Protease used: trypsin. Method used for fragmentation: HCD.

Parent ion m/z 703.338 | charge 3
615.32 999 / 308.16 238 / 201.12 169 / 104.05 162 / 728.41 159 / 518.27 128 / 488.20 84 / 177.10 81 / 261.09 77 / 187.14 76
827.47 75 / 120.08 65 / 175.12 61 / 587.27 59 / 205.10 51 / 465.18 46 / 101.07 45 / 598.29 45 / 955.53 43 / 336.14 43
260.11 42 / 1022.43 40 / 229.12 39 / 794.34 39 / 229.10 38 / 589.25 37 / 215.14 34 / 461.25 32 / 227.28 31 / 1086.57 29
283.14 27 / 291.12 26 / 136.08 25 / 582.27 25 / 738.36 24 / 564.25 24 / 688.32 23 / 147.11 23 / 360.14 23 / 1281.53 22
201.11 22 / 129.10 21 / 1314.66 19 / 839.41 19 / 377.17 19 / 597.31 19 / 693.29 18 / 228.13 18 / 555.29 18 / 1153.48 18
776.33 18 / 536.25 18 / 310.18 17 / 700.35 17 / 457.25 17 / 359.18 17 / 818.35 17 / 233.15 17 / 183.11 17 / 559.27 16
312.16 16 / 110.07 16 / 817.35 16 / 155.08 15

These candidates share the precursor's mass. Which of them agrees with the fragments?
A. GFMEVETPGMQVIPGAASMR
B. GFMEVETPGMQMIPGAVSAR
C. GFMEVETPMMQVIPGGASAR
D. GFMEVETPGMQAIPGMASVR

C; GFMEVETPMMQVIPGGASAR. Per candidate, the matched b and y ions number 8 for A, 8 for B, 19 for C and 8 for D.

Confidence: firm, 99%
Fragment ions: y1 +R 175.12, y5 461.25, y6 +G 518.27, y7 +P 615.32, y7++ 308.16, y8 +I 728.41, y9 +V 827.47, y10 +Q 955.53, y11 +M 1086.57, y13 +PM 1314.66, b2 +GF 205.10, b3 +M 336.14, b4 +E 465.18, b5 +V 564.25, b6 +E 693.29, b7 +T 794.34, b9 +PM 1022.43, b10 +M 1153.48, b11 +Q 1281.53, y7-H2O 597.31, y7-NH3 598.29, b7-H2O 776.33, a2 177.10, a5 536.25, int. PG 155.08, int. PM-CO 201.11, int. EV-CO 201.12, int. QV 228.13, int. PM 229.10, int. EV 229.12, int. MQ 260.11, int. ME 261.09, int. PGGA 283.14, int. MQV 359.18, int. PMM 360.14, int. PMMQ 488.20, int. PMMQV 587.27, int. PMMQVI 700.35, imm. Q 101.07, imm. M 104.05, imm. F 120.08